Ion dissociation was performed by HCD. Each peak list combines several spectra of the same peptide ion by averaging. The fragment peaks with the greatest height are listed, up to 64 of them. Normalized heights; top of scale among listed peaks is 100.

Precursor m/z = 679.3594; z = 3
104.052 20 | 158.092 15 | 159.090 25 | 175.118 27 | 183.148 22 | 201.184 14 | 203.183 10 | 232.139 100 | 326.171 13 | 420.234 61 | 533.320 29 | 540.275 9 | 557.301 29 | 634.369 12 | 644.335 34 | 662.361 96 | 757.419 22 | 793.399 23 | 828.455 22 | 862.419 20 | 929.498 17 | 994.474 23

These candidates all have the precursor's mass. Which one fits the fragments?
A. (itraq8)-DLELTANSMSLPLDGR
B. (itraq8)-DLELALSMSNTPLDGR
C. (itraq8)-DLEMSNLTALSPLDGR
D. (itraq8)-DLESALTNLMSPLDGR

Choice C, (itraq8)-DLEMSNLTALSPLDGR.

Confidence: confident, 99%
Marked peaks:
m/z 175.118: y1 +R
m/z 232.139: y2 +G
m/z 557.301: y5 +PLD
m/z 644.335: y6 +S
m/z 757.419: y7 +L
m/z 828.455: y8 +A
m/z 929.498: y9 +T
m/z 420.234: b1 +(itraq8)-D
m/z 533.320: b2 +L
m/z 662.361: b3 +E
m/z 793.399: b4 +M
m/z 994.474: b6 +SN
m/z 158.092: y1-NH3
m/z 540.275: y5-NH3
m/z 862.419: b5-H2O
m/z 634.369: a3
m/z 326.171: int. PLD
m/z 104.052: imm M